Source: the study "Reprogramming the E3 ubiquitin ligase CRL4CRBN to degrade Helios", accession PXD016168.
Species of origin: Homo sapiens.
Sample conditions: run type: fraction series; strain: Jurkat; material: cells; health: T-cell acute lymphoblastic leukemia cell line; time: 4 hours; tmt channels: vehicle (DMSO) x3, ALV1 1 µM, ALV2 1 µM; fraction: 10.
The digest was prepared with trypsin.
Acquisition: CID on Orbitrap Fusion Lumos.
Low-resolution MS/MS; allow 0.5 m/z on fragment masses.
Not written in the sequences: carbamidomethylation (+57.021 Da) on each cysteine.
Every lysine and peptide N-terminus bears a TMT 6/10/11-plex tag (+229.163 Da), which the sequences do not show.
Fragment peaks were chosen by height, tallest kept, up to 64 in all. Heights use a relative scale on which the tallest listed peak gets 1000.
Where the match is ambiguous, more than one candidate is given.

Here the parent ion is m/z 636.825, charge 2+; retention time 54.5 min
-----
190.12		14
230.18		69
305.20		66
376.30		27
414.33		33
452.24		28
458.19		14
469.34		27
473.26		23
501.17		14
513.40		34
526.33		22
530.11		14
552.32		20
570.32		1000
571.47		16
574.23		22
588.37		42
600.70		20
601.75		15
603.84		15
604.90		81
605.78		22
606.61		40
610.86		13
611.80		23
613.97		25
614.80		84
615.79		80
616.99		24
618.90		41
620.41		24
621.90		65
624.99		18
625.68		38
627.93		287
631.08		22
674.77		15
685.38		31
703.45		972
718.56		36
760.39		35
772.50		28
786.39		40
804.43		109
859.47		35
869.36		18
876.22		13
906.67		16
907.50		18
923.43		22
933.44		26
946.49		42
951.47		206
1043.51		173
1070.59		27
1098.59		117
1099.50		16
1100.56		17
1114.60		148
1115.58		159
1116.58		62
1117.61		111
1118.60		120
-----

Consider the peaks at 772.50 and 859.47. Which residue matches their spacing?
Observed difference: 86.97. Matching residue: serine (S). Residue mass: 87.03.

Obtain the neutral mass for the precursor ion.
In daltons, 1271.635, from (m/z − 1.00728) × 2.

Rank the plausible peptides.
PSSSDTFFR
Posterior probability: 0.99
Other contenders: none

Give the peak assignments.
| m/z | ion |
|---|---|
| 469.34 | y3 +FFR |
| 570.32 | y4 +T |
| 772.50 | y6 +SD |
| 859.47 | y7 +S |
| 946.49 | y8 +S |
| 414.33 | b2 +PS |
| 588.37 | b4 +SS |
| 703.45 | b5 +D |
| 804.43 | b6 +T |
| 951.47 | b7 +F |
| 1098.59 | b8 +F |
| 305.20 | y2-NH3 |
| 452.24 | y3-NH3 |
| 552.32 | y4-H2O |
| 786.39 | b6-H2O |
| 933.44 | b7-H2O |
| 473.26 | a3 |
| 1070.59 | a8 |
| 627.93 | parent-H2O^2 |
| 571.47 | y4 isotope |
| 1099.50 | b8 isotope |

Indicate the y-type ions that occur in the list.
y3, y4, y6, y7 and y8.